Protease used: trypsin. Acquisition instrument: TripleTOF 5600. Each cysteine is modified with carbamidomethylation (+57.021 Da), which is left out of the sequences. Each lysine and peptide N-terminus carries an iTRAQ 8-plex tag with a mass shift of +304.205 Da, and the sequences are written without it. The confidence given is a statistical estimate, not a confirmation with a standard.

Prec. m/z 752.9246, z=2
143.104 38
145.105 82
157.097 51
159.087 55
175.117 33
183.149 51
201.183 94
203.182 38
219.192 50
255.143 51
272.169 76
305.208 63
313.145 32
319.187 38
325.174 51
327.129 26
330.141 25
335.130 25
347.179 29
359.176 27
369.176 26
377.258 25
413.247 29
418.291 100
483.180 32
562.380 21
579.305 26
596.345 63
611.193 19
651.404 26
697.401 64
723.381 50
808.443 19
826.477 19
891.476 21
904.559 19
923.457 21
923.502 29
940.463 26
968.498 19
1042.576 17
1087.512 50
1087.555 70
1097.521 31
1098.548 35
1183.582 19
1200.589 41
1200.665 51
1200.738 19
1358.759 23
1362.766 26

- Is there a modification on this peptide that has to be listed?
  None.

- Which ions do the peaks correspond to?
  y1 at 175.117, y2-NH3 at 255.143, y2 at 272.169, tag ion at 305.208, b1 at 418.291, y5 at 596.345, a3 at 651.404, y6 at 697.401, b4 at 808.443, b5-H2O at 891.476, y8-NH3 at 923.457, y9 at 1087.555

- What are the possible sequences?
  IFNETPINPR 99%